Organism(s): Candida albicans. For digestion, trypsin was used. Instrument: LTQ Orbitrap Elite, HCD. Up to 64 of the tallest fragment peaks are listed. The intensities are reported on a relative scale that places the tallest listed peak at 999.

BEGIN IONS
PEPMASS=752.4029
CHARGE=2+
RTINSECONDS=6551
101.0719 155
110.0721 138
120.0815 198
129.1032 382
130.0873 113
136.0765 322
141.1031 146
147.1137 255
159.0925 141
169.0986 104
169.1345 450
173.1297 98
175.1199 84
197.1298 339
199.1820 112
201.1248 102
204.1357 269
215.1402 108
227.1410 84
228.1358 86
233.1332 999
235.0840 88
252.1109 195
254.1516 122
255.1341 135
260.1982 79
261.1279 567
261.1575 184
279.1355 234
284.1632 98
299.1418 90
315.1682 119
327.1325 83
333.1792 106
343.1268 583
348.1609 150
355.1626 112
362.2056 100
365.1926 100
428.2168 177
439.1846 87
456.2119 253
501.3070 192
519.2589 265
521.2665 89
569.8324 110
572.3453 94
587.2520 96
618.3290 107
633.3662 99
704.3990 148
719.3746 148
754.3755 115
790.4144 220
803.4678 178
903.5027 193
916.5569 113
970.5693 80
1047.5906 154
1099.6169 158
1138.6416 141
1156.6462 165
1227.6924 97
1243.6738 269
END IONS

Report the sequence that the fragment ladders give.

Precursor m/z = 752.4029, charge = 2+, neutral mass = 1502.791 Da.

y-ion series, C-terminus onward, starting at 19.018 (water plus a proton):
y1 147.1137: +128.0959 = K
y2 204.1357: +57.0220 = G
y3 333.1792: +129.0435 = E
y4 519.2589: +186.0797 = W
y5 618.3290: +99.0701 = V
y6 719.3746: +101.0456 = T
y7 790.4144: +71.0398 = A
y8 903.5027: +113.0883 = L/I
y10 1099.6169: +196.1142 = possibly P + V (order not shown)
y11 1156.6462: +57.0293 = G
y12 1243.6738: +87.0276 = S
Interval from the last y ion to the full peptide (MH+): 260.12 = possibly L/I + M(+15.99), or P + Y (order not shown)

b ladder as read from the N-terminus, with a proton (1.007) as the base:
b2 261.1279: +260.1206 = possibly L/I + M(+15.99), or P + Y (order not shown)
b3 348.1609: +87.0330 = S

So far the sequence reads [gap 260.1206]SG[gap 196.1142]LATVWEGK, with masses in place of the unread parts. I and L are not distinguished.

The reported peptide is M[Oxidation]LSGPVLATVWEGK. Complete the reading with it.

- M[Oxidation]L: calculated 260.119, observed 260.1206
- PV: calculated 196.121, observed 196.1142
Its calculated mass is 1502.780 Da, and the precursor gives 1502.791.

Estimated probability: 99%
Explained peaks:
y1 147.1137
y2 204.1357
y3 333.1792
y4 519.2589
y5 618.3290
y6 719.3746
y7 790.4144
y8 903.5027
y10 1099.6169
y11 1156.6462
y12 1243.6738
b2 261.1279
b3 348.1609
y1-H2O 129.1032
y1-NH3 130.0873
y3-H2O 315.1682
y11-H2O 1138.6416
b2-CH4SO 197.1298
b3-CH4SO 284.1632
a2 233.1332
int GPV 254.1516
Imm-W 159.0925